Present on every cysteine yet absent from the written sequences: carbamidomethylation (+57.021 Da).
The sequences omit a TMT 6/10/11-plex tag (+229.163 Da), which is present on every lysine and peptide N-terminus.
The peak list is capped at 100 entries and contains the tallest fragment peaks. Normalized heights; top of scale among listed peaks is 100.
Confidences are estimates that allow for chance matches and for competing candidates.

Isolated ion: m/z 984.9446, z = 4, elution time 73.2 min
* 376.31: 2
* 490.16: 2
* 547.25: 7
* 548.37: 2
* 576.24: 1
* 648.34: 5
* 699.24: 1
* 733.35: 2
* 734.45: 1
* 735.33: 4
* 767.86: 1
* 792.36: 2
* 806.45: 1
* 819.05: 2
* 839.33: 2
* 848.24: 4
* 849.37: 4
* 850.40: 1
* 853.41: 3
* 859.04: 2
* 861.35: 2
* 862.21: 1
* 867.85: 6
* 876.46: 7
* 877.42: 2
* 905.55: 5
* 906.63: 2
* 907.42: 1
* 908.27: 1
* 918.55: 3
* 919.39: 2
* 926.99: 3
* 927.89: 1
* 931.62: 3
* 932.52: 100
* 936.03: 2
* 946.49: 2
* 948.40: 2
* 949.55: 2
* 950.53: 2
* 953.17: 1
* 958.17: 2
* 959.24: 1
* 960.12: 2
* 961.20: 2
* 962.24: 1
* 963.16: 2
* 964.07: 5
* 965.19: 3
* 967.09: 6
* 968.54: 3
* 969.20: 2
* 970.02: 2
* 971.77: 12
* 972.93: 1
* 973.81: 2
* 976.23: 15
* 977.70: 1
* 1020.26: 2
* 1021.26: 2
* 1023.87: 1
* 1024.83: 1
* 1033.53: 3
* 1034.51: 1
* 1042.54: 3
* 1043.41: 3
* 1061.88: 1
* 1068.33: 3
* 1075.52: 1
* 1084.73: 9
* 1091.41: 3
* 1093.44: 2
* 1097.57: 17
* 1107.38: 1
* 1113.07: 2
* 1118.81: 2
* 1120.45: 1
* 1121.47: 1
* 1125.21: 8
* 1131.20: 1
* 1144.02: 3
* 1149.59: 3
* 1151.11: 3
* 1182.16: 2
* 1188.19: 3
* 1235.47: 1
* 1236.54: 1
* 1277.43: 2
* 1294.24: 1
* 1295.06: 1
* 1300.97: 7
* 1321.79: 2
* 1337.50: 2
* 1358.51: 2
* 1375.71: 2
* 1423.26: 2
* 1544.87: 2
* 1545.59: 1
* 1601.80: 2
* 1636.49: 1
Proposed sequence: GGTMTDLDEQDDESMETTGKDEDENSTGNK 0.99
Mods: only the fixed ones
Elemental formula: C148[13C]12H257N38[15N]3O69S2
Mass error: -3.1 ppm
Intensity explained: 15%
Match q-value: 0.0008
Species: Mus musculus
Precursor neutral mass: 3935.749 Da
What each peak is:
1084.73 b(18)-H2O++
876.46 y(12)++
547.25 y(3)+
648.34 y(4)+
905.55 b(7)+
849.37 y(6)+
735.33 y(5)+
1151.11 y(17)++
926.99 y(13)++
1149.59 b(9)+
1113.07 b(19)-H2O++
548.37 y(3)+ isotope
906.63 b(7)+ isotope
850.40 y(6)+ isotope

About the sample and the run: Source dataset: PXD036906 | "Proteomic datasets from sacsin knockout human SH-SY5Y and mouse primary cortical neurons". The sample was taken from Mus musculus. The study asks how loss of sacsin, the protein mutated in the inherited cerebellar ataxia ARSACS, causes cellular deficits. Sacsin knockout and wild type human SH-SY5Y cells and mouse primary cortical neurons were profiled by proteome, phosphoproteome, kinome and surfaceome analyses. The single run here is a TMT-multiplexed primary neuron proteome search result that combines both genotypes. The digestion used trypsin. Fragmentation type: CID. Expect fragment mass errors of up to 0.5 m/z.